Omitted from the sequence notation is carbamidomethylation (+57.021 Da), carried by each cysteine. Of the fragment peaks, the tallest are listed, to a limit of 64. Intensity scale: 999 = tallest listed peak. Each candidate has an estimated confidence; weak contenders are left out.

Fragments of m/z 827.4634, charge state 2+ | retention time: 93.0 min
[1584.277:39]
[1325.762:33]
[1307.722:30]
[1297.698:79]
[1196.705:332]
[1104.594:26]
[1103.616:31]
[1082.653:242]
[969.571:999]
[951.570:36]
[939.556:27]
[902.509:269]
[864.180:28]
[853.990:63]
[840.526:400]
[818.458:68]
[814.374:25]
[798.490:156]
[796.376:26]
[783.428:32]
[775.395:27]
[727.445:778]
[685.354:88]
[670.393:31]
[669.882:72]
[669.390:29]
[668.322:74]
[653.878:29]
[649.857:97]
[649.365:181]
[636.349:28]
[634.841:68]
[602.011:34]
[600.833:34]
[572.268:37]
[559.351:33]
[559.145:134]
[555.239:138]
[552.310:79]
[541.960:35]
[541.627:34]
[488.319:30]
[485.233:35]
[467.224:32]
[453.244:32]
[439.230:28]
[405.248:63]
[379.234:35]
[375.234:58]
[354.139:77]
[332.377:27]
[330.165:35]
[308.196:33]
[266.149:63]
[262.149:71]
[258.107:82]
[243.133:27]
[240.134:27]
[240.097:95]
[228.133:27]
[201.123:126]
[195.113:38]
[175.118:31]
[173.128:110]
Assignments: 175.12: y1; 262.15: y2; 375.23: y3; 488.32: y4; 559.35: y5; 727.45: y7; 840.53: y8; 969.57: y9; 1082.65: y10; 1196.71: y11; 201.12: b2; 330.17: b3; 572.27: b5; 685.35: b6; 951.57: y9-H2O; 1307.72: y12-NH3; 653.88: y12-H2O^2+; 555.24: b5-NH3; 668.32: b6-NH3; 796.38: b7-H2O; 173.13: a2; 818.46: prec-H2O^2+; 228.13: int. NI; 240.10: int. EQ-H2O; 240.13: int. PAA; 243.13: int. LE; 258.11: int. EQ; 485.23: int. LEQN
What it could be:
- SLEQNIQ(deam)LPAALLSR	firm
Modified residues: deamidation on Q7 | Calculated mass: 1652.9097 Da | Precursor error: +1.5 ppm | Matched intensity: 66% | Bond coverage: 12 of 14 | Taxon: Homo sapiens

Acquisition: Origin (species): Homo sapiens. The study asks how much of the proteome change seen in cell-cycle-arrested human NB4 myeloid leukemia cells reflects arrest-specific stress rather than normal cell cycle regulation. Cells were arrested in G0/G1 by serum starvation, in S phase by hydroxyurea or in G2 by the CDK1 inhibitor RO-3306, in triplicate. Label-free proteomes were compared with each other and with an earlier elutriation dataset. Conditions of this sample: strain: NB4; material: cells; medium: RPMI-1640; method: label-free nanoLC-MS/MS, Q Exactive, Top10 HCD. enzyme=trypsin. The data were collected using HCD fragmentation.